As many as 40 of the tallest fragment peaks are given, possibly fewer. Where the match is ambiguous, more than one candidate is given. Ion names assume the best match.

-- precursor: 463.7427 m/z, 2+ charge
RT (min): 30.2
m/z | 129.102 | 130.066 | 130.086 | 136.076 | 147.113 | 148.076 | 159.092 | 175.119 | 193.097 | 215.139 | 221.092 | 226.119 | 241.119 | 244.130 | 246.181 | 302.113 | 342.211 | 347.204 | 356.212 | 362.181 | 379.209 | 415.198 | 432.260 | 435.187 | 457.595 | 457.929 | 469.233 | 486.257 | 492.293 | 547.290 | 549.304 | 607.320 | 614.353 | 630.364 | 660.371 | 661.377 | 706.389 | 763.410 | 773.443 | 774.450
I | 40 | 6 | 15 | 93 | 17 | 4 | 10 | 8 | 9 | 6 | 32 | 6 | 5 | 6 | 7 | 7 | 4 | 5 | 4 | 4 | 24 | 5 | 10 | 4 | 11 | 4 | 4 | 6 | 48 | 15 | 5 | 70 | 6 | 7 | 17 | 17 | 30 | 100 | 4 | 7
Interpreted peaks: 175.119 is y1 +R, 379.209 is y3 +GF, 492.293 is y4 +L, 607.320 is y5 +D, 706.389 is y6 +V, 763.410 is y7 +G, 221.092 is b2 +YG, 435.187 is b4 +VD, 362.181 is y3-17, 193.097 is a2, 136.076 is Imm-Y
Rank 1: YGVDLGFR, near certain
Calculated monoisotopic mass: 925.4658 Da | Precursor mass error: +5.5 ppm | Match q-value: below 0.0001 | Neutral mass: 925.471 Da | Stretches of unproven order: G6-F7
Looks chimeric with: KEIDKLIDWVK (3+), giving 147.113 is y1, 246.181 is y2, 432.260 is y3, 486.257 is b4, 547.290 is y4, 614.353 is b5, 660.371 is y5

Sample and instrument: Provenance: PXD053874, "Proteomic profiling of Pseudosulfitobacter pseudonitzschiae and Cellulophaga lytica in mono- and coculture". Species listed for the study: Cellulophaga lytica and Pseudosulfitobacter pseudonitzschiae. Recorded for this sample: material: cells from agar colonies; medium: RMAR agar (1.2% agar). The proteins had been digested by trypsin. Acquisition: HCD on Orbitrap Exploris 480.